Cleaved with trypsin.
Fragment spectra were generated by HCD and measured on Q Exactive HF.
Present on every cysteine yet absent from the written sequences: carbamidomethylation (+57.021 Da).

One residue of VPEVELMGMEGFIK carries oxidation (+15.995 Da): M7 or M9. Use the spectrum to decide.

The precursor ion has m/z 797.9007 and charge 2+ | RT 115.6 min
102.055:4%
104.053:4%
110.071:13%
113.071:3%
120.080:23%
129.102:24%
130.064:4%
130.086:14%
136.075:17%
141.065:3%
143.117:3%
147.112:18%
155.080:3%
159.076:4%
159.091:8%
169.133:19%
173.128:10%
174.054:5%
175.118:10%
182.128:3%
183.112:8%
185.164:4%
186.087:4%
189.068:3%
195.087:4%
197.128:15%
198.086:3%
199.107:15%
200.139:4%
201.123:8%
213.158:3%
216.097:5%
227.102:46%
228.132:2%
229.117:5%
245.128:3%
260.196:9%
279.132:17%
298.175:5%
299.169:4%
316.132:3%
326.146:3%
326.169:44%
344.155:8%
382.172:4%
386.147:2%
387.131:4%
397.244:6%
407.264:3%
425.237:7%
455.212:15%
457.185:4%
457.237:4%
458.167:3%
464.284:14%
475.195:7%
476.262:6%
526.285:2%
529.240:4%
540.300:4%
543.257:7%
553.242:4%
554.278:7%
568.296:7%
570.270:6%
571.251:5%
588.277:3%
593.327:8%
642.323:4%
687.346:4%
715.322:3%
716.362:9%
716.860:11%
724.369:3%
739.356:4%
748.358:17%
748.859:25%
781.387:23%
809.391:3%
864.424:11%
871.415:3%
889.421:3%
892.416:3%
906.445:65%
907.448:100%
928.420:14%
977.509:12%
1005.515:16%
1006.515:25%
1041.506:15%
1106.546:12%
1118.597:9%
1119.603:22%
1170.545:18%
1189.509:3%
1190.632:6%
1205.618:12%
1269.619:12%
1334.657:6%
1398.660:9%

VPEVELM[Oxidation]GMEGFIK, modified at M7. Agreement with y6 at 724.369, y7 at 781.387 and b8 at 871.415 is found for M7 but not for M9.

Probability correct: 90%
Matched peaks:
102.055	imm E
104.053	imm M
120.080	imm F
129.102	y1-H2O
130.086	y1-NH3
147.112	y1
169.133	a2
197.128	b2
260.196	y2
298.175	a3
326.169	b3
397.244	a4
407.264	y3
425.237	b4
455.212	internal-PEVE
464.284	y4
526.285	a5
554.278	b5
568.296	internal-PEVEL
593.327	y5
716.362	y13-CH4SO++
716.860	y13-CH4SO++ iso1
724.369	y6
739.356	y13-H2O++
748.358	y13++
748.859	y13++ iso1
781.387	y7
864.424	y8-CH4SO
871.415	b8
928.420	y8
977.509	y9-CH4SO
1041.506	y9
1106.546	y10-CH4SO
1170.545	y10
1205.618	y11-CH4SO
1269.619	y11
1334.657	y12-CH4SO
1398.660	y12